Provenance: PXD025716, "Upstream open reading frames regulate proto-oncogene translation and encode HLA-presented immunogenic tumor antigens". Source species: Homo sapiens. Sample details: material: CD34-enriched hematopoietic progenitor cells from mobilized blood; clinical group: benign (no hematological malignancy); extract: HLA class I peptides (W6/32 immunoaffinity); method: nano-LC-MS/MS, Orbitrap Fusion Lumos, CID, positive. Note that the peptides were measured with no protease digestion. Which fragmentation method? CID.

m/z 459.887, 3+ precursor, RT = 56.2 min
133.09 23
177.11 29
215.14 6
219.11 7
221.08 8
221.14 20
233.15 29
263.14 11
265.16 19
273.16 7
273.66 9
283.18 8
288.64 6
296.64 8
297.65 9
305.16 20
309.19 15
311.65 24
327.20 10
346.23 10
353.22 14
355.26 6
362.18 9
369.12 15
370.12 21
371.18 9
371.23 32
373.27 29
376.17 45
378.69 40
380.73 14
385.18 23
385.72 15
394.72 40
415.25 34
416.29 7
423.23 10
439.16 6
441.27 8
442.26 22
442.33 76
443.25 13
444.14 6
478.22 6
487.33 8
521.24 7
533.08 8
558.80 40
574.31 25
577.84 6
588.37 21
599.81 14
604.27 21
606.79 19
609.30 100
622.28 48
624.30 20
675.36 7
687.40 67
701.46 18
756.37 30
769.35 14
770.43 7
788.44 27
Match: KYNDTFWKEF
Match probability: 99%
PTMs: none
Molecular formula: C67H88N14O18
Matched intensity: 32%
Backbone bonds with an ion: 5 of 9
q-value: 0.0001
Identified fragments:
133.09 23 ?
177.11 29 ?
215.14 6 ?
219.11 7 ?
221.08 8 ?
221.14 20 ?
233.15 29 ?
263.14 11 ?
265.16 19 ?
273.16 7 ?
273.66 9 ?
283.18 8 ?
288.64 6 ?
296.64 8 y(4)-NH3²⁺
297.65 9 ?
305.16 20 y(4)²⁺
309.19 15 ?
311.65 24 b(5)²⁺
327.20 10 ?
346.23 10 ?
353.22 14 ?
355.26 6 ?
362.18 9 ?
369.12 15 ?
370.12 21 ?
371.18 9 ?
371.23 32 ?
373.27 29 ?
376.17 45 b(6)-H2O²⁺
378.69 40 y(5)²⁺
380.73 14 ?
385.18 23 b(6)²⁺
385.72 15 ?
394.72 40 ?
415.25 34 ?
416.29 7 ?
423.23 10 y(3)
439.16 6 ?
441.27 8 ?
442.26 22 ?
442.33 76 ?
443.25 13 ?
444.14 6 ?
478.22 6 b(7)²⁺
487.33 8 ?
521.24 7 b(4)
533.08 8 ?
558.80 40 ?
574.31 25 ?
577.84 6 ?
588.37 21 ?
599.81 14 ?
604.27 21 b(5)-H2O
606.79 19 b(9)²⁺
609.30 100 y(4)
622.28 48 b(5)
624.30 20 ?
675.36 7 ?
687.40 67 ?
701.46 18 ?
756.37 30 y(5)
769.35 14 b(6)
770.43 7 ?
788.44 27 ?
Likely co-fragmented peptide: GRFGGVITI, charge 2, m/z 460.27; its peaks: 233.15 y(2); 346.23 y(3); 574.31 b(6); 687.40 b(7); 788.44 b(8)